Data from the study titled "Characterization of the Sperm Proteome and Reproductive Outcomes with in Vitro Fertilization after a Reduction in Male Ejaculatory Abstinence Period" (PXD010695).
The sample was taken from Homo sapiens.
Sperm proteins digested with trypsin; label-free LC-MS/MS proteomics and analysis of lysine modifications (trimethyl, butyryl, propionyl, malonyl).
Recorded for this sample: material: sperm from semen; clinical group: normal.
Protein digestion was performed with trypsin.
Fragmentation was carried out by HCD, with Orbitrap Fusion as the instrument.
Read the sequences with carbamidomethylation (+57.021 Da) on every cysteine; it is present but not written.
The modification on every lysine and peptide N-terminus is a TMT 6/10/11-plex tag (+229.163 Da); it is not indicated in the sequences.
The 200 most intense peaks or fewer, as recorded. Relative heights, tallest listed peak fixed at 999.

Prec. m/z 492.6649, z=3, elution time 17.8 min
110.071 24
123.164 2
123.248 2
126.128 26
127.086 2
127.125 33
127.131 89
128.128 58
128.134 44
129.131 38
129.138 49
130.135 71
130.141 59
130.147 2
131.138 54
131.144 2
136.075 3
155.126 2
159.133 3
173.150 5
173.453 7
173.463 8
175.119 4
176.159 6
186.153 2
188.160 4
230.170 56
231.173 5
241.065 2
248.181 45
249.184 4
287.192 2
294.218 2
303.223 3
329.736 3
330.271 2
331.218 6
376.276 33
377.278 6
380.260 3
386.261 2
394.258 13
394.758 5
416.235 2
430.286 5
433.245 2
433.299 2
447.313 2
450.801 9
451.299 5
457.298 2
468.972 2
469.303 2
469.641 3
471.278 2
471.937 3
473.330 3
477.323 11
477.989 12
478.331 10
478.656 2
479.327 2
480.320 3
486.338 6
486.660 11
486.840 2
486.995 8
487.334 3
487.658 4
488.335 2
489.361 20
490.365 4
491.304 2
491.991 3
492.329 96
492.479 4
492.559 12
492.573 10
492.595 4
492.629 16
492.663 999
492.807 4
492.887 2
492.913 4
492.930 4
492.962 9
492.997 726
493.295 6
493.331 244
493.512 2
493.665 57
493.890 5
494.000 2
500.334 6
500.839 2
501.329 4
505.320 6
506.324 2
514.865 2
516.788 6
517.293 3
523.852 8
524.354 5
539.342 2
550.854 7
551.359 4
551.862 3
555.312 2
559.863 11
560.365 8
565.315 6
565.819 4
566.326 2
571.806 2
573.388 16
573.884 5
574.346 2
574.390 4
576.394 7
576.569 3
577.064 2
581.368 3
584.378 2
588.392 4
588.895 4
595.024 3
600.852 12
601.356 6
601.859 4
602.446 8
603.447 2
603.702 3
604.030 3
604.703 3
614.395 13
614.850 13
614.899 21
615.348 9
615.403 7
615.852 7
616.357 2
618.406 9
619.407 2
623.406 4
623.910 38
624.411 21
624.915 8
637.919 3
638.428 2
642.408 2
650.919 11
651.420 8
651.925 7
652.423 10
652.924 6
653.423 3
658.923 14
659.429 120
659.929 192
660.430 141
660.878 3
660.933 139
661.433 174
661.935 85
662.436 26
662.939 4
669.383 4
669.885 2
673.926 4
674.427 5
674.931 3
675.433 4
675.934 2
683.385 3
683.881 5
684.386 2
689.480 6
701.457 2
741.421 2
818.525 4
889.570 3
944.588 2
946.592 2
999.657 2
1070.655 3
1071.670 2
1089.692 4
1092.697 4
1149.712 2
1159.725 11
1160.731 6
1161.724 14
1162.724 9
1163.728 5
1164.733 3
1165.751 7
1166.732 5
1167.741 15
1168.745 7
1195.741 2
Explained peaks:
492.663 precursor^3
127.131 reporter ion
130.135 reporter ion
130.141 reporter ion
128.128 reporter ion
230.170 tag ion
131.138 reporter ion
129.138 reporter ion
128.134 reporter ion
129.131 reporter ion
376.276 y1
127.125 reporter ion
126.128 reporter ion
394.258 b3^2
477.323 y2
486.660 precursor-H2O^3
450.801 b4^2
486.995 precursor-H2O^3 isotope
550.854 b6^2
576.394 y3
689.480 y4
500.334 b5^2
377.278 y1 isotope
394.758 b3^2 isotope
231.173 tag ion isotope
451.299 b4^2 isotope
588.392 y6^2
818.525 y5
551.359 b6^2 isotope
588.895 y6^2 isotope
487.334 precursor-H2O^3 2nd isotope
329.736 b2^2
551.862 b6^2 2nd isotope
131.144 reporter ion
999.657 b5
500.839 b5^2 isotope
130.147 reporter ion
Putative IDs:
1. AKELVTK (90%)
Molecular formula: C59[13C]12H125N12[15N]3O17
Monoisotopic mass: 1474.9691 Da
Share of listed intensity explained: 38%
Bond coverage: 6 of 6
Source protein: Melanoma-associated antigen 4 (MAGEA4, P43358)
Species: Homo sapiens
Observed mass: 1474.973 Da
Order not shown by the fragments: none